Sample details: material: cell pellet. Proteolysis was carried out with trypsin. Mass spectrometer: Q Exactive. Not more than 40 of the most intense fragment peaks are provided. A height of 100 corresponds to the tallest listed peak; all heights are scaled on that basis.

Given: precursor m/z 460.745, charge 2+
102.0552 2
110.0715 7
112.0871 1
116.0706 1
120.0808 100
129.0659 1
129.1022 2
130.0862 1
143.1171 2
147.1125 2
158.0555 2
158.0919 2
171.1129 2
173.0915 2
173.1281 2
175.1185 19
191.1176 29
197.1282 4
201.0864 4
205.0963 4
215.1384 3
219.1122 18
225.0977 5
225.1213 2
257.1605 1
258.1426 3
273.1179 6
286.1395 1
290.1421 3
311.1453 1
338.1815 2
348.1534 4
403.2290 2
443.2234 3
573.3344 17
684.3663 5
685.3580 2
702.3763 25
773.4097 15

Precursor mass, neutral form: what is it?
Applying (m/z − 1.00728) × 2 yields 919.475 Da.

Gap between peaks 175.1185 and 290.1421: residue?
The spacing of 115.0236 matches aspartate (D), whose residue mass is 115.0269.

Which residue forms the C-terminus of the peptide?
R = arginine.

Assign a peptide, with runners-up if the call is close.
FAELGLDR - very high

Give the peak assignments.
imm(E): 102.0552
imm(R-17): 112.0871
imm(F): 120.0808
int LG-28: 143.1171
y1-17: 158.0919
int LG: 171.1129
int AE-28: 173.0915
y1: 175.1185
a2: 191.1176
int AE: 201.0864
b2: 219.1122
y2-17: 273.1179
int GLD: 286.1395
y2: 290.1421
b3: 348.1534
y3: 403.2290
b4-18: 443.2234
y5: 573.3344
y6-18: 684.3663
y6: 702.3763
y7: 773.4097